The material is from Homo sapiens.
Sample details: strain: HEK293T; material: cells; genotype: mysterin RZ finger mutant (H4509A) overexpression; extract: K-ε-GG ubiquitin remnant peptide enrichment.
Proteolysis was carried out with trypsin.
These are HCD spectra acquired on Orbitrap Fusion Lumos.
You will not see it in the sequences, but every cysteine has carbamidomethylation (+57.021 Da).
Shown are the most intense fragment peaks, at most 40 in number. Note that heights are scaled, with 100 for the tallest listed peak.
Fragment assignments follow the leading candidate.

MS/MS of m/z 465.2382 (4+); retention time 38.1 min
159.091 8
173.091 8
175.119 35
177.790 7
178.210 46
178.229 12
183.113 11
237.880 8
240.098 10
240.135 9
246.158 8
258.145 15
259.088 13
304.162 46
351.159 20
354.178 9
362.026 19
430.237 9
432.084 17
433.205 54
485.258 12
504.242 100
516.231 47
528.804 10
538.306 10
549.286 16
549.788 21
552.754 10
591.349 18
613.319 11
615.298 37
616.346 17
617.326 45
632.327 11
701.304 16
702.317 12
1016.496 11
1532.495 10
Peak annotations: 175.119 is y1, 304.162 is y2, 433.205 is y3, 504.242 is y4, 617.326 is y5, 430.237 is y6^2, 258.145 is b2, 516.231 is b4, 615.298 is b5, 485.258 is y7-18^2, 549.286 is y8-18^2, 613.319 is y9-18^2, 240.135 is b2-18, 549.788 is y8-18^2 isotope
Candidate sequences:
1. KEEEVQQQK[GG]LAEER	almost certain
Modified residues: a diglycine remnant of ubiquitin on K9; Chemical formula: C76H128N24O30; Calculated monoisotopic mass: 1856.9228 Da; Precursor error: +0.5 ppm; Share of listed intensity explained: 59%; Bond coverage: 9 of 13; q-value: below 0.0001; From protein: FAS-associated factor 2 (FAF2, Q96CS3); Protein positions: 321-334; Residues the ladder does not order: K1-E2